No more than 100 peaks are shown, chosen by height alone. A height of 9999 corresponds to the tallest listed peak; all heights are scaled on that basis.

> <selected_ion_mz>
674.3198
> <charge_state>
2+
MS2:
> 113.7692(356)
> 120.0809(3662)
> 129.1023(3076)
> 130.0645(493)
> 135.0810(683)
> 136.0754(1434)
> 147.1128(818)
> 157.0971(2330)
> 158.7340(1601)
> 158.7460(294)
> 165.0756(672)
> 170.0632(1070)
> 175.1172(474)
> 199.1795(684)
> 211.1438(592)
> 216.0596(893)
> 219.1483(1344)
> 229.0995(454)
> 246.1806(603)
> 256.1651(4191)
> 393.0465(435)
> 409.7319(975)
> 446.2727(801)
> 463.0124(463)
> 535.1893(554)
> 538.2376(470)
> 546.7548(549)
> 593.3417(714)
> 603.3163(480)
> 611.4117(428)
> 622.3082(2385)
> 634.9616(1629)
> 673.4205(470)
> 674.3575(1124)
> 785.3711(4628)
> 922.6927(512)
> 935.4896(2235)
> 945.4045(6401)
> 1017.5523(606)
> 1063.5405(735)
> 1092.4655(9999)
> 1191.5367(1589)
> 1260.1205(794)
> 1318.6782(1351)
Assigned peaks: imm F (120.0809); a2 (129.1023); imm Y (136.0754); b2 (157.0971); y1 (175.1172); b3 (256.1651); y4 (622.3082); y5 (785.3711); y6 (945.4045); y7 (1092.4655); y8 (1191.5367)
Matches:
#1 GVVFC[+57.0215]YWFNR (confident)
Modified residues: carbamidomethylation on C5; Molecular formula: C65H86N16O14S; Theoretical neutral mass: 1346.6230 Da; Mass error: +1.5 ppm; Intensity explained: 61%; Backbone bonds with an ion: 6 of 9; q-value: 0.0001; From protein: Gem-associated protein 5 (GEMIN5, Q8TEQ6); Residues: 132-141

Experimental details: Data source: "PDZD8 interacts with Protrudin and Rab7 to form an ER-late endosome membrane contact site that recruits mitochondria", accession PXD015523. Sample organism: Homo sapiens. The sample: strain: HCT116; material: cells; treatment: DSP crosslinking; extract: immunoprecipitation, on-bead tryptic digest. The enzyme used for digestion was trypsin. Source instrument: Q Exactive Plus. Fragment m/z values are singly charged equivalents where a charge could be assigned, and as recorded otherwise.